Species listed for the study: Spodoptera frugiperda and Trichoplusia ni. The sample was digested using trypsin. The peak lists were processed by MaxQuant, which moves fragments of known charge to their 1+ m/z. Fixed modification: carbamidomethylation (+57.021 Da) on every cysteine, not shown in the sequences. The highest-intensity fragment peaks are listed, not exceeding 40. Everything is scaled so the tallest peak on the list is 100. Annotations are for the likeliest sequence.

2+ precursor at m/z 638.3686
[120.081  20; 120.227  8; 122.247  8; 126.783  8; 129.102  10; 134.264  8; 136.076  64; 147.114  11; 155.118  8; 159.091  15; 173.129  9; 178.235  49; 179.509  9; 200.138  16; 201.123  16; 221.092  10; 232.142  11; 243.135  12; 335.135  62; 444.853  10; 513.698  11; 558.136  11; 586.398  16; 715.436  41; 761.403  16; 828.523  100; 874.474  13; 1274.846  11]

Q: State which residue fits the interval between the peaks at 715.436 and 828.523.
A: A residue mass of 113.084, that of leucine or isoleucine (L/I), matches the observed gap of 113.087.

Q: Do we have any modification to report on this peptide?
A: No, there is none to report.

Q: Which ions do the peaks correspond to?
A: y1-H2O 129.102, Y immonium 136.076, y1 147.114, b2 221.092, internal LE 243.135, b3 335.135, y5 586.398, y6 715.436, y7 828.523

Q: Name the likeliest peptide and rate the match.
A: YGNILEVNLLK
Posterior probability: 0.99

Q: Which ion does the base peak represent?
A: m/z 828.523 is due to y7, that is, the last 7 residues (LEVNLLK), charge 1+.

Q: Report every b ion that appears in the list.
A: b2 and b3.

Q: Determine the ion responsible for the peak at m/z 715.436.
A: m/z 715.436 represents y6, namely the last 6 residues (EVNLLK), charge 1+.

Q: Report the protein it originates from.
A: RNA-binding protein 28 (LOC113500134, A0A7E5W7H9, Trichoplusia ni), residues 48 to 58.